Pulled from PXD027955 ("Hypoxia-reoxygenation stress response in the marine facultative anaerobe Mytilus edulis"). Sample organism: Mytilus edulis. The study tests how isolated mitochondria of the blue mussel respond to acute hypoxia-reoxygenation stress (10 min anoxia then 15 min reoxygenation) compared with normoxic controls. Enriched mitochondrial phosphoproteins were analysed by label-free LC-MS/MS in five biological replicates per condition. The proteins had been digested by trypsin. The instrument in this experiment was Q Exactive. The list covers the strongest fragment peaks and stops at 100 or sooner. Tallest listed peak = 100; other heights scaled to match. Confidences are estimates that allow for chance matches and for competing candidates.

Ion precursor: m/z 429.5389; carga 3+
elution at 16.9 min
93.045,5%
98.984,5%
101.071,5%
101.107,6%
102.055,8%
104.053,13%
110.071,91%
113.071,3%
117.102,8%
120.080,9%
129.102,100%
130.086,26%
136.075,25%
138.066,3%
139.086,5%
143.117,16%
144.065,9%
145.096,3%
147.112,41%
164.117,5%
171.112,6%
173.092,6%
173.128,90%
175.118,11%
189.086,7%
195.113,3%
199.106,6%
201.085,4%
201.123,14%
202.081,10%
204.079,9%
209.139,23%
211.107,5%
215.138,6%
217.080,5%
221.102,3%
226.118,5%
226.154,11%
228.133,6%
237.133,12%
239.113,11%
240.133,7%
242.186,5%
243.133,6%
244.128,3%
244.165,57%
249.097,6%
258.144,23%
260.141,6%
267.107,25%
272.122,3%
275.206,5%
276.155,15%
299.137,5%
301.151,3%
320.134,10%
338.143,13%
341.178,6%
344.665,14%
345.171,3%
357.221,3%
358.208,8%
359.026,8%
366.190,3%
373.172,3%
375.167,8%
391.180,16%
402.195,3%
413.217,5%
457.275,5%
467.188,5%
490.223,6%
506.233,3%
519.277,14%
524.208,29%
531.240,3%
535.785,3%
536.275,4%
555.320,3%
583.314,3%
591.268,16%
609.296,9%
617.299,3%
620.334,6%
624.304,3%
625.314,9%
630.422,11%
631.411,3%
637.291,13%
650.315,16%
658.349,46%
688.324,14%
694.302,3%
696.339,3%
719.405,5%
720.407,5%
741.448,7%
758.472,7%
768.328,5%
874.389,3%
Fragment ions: 129.102 = y1-H2O; 110.071 = Imm-H; 147.112 = y1; 524.208 = b5; 130.086 = y1-NH3; 267.107 = b2; 258.144 = y2-H2O; 391.180 = y3; 650.315 = y5; 276.155 = y2; 519.277 = y4; 104.053 = Imm-M; 637.291 = b6; 338.143 = b3; 239.113 = a2; 320.134 = b3-H2O; 609.296 = a6; 102.055 = Imm-E; 375.167 = MKD internal; 249.097 = b2-H2O; 260.141 = y4^2+; 101.107 = Imm-K; 467.188 = b4; 768.328 = b7; 373.172 = y3-H2O; 402.195 = y7-NH3^2+; 506.233 = b9^2+
Candidate sequences:
1. HEAEGIMKDEK, 99%
Mods: none; Chemical formula: C53H87N15O20S; Theoretical neutral mass: 1285.5973 Da; Precursor mass error: -1.8 ppm; Source protein: Opioid growth factor receptor,Opioid growth factor receptor-like protein 1 (MEDL_47198, A0A8S3TSK0); Protein positions: 153-163; Protein's organism: Mytilus edulis; Order taken from the database: H1-E2